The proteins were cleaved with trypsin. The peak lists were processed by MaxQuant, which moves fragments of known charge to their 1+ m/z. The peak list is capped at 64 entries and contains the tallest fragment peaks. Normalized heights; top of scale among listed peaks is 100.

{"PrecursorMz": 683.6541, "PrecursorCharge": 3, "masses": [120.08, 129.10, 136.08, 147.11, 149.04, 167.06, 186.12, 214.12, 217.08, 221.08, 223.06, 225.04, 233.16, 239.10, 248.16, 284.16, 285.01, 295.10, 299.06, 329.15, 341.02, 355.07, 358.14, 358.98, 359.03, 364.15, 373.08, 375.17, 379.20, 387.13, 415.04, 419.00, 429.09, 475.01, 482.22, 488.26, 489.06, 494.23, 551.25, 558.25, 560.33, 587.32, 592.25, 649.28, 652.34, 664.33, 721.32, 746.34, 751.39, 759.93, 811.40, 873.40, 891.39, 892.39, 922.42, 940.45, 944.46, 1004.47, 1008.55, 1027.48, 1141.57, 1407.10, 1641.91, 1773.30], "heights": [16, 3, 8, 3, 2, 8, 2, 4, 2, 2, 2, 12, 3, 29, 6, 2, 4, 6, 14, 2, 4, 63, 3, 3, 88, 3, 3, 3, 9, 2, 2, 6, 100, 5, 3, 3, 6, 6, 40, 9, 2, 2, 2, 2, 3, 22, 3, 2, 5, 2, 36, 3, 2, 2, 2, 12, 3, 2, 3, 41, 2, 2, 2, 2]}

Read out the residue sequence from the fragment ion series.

The precursor is at m/z 683.6541, its charge is 3+, and its neutral mass is 2047.940 Da.

y ions, from the C-terminus, starting at water plus a proton (19.018):
y1 147.11: +128.09 = K
y2 248.16: +101.05 = T
y3 379.20: +131.04 = M
y4 494.23: +115.03 = D
y5 551.25: +57.02 = G
y6 664.33: +113.08 = L/I
y7 811.40: +147.07 = F
y8 940.45: +129.05 = E
y9 1027.48: +87.03 = S
Whole peptide (MH+) minus the last y ion: 1021.47 = an unassigned stretch

b series from the N-terminal end, starting value H+ (1.007):
b2 214.12: +213.11 = maybe G + R, or N + V; order not shown
b3 329.15: +115.03 = D
b5 558.25: +229.10 = maybe Q + T; order not shown
b6 721.32: +163.07 = Y

Joining the ladders at b 721.32 and y 1027.48: 301.16 = an unassigned stretch

Result: <gap 213.11>D<gap 229.10>Y<gap 301.16>SEFLGDMTK, incomplete where a mass is shown. L stands for leucine or isoleucine, which have the same mass.

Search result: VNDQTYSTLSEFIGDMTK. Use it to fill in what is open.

213.11 Da is VN, whose residues add up to 213.111.
229.10 Da is QT, whose residues add up to 229.106.
301.16 Da is STL, whose residues add up to 301.164.
The whole peptide comes to 2047.941 Da, against 2047.940 measured.

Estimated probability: 0.99
Fragment assignments: y1+ +K 147.11 | y2+ +T 248.16 | y3+ +M 379.20 | y4+ +D 494.23 | y5+ +G 551.25 | y6+ +I 664.33 | y7+ +F 811.40 | y8+ +E 940.45 | y9+ +S 1027.48 | b2+ +VN 214.12 | b3+ +D 329.15 | b5+ +QT 558.25 | b6+ +Y 721.32 | y1-H2O+ 129.10 | b8-H2O+ 891.39 | b9-H2O+ 1004.47 | a2+ 186.12 | internal NDQ 358.14 | internal SEF 364.15 | imm F 120.08 | imm Y 136.08 | b8-H2O+ 13C 892.39